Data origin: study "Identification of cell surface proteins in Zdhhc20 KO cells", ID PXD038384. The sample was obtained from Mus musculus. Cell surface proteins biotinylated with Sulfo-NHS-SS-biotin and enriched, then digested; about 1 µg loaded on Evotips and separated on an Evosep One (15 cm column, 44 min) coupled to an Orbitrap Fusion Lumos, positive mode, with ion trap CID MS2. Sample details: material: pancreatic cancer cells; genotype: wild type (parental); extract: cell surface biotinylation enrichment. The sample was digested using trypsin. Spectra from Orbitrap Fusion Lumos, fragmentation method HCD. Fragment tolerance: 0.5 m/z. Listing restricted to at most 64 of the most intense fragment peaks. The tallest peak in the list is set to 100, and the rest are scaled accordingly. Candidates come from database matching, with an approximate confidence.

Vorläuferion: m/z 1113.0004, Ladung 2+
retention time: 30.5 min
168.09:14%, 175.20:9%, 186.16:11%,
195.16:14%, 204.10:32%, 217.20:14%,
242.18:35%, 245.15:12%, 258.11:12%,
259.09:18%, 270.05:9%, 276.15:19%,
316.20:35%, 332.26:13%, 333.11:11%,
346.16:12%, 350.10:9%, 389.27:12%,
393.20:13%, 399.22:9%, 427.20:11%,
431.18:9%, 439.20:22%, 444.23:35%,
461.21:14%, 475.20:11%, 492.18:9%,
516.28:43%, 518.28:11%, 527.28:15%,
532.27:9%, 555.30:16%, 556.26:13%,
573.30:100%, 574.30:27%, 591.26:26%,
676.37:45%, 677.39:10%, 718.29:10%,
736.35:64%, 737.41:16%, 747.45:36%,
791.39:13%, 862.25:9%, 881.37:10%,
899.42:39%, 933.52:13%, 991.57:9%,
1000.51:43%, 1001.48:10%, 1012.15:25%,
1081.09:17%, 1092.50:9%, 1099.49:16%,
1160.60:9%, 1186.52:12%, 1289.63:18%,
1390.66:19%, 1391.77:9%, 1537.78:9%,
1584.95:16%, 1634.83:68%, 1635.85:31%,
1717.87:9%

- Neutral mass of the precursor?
  2223.986 Da, which is the difference m/z − 1.00728 multiplied by 2.

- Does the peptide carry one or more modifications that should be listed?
  Yes, it carries oxidation on M5.

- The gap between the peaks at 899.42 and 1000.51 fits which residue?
  The peaks are 101.09 apart, matching threonine (T) with residue mass 101.05.

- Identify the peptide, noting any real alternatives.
  SDIQM(ox)PFTCSVTYYGPSGQK 0.99

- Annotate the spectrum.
  175.20 is a2 | 258.11 is y2-17 | 316.20 is b3 | 332.26 is y3 | 427.20 is b4-17 | 444.23 is b4 | 516.28 is y5 | 555.30 is y6-18 | 573.30 is y6 | 591.26 is b5 | 718.29 is y7-18 | 736.35 is y7 | 737.41 is y7 13C | 881.37 is y8-18 | 899.42 is y8 | 1000.51 is y9 | 1001.48 is y9 13C | 1012.15 is y18^2 | 1099.49 is y10 | 1186.52 is y11 | 1289.63 is y12 | 1390.66 is y13 | 1391.77 is y13 13C | 1537.78 is y14 | 1634.83 is y15 | 1635.85 is y15 13C

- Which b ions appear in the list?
  b3, b4 and b5.

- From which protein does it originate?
  CD166 antigen (Alcam, Q61490), residues 212 to 231.

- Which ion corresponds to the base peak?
  Peak m/z 573.30 -> y6: the last 6 residues (GPSGQK), charge 1+.

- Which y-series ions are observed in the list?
  y3, y5, y6, y7, y8, y9, y10, y11, y12, y13, y14, y15 and y18.